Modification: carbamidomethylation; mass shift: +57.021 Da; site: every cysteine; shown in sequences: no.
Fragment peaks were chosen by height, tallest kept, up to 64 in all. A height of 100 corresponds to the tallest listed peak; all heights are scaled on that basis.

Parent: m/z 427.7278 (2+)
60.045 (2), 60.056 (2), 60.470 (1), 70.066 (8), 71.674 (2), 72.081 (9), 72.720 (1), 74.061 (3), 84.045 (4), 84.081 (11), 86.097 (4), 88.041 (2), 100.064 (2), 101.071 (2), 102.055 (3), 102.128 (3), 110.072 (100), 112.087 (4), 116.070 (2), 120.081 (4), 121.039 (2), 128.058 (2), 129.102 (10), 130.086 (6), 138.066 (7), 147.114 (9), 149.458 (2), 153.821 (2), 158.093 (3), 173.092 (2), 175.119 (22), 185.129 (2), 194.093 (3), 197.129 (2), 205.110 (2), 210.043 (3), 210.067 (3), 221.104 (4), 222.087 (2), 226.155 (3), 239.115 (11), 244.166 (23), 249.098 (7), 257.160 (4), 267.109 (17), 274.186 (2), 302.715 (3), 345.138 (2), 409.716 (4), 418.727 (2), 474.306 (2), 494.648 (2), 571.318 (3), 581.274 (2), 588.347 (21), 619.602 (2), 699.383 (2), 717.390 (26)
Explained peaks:
175.119 y1 +R
274.186 y2 +V
474.306 y4 +TV
588.347 y5 +N
717.390 y6 +E
267.109 b2 +HE
581.274 b5 +NTV
158.093 y1-17
257.160 y2-17
571.318 y5-17
699.383 y6-18
249.098 b2-18
239.115 a2
418.727 precursor-18^2+
72.081 imm V
74.061 imm T
84.045 imm E-18
102.055 imm E
110.072 imm H
112.087 imm R-17
Hits:
1. HENTVVR	almost certain, 98%
Mods: none; Calculated monoisotopic mass: 853.4406 Da; Error: +0.5 ppm; Cleavages seen: 5 of 6; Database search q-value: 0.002; Protein match: Calcium/calmodulin-dependent protein kinase type II (unc-43, O62305); Species: Caenorhabditis elegans; Residues whose order the peaks leave open: T4-V5

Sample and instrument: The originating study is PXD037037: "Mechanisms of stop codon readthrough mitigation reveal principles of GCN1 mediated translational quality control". The study's record names Caenorhabditis elegans and Homo sapiens. The protease here was trypsin. The peptide ions were fragmented by HCD; the mass spectrometer was Q Exactive HF.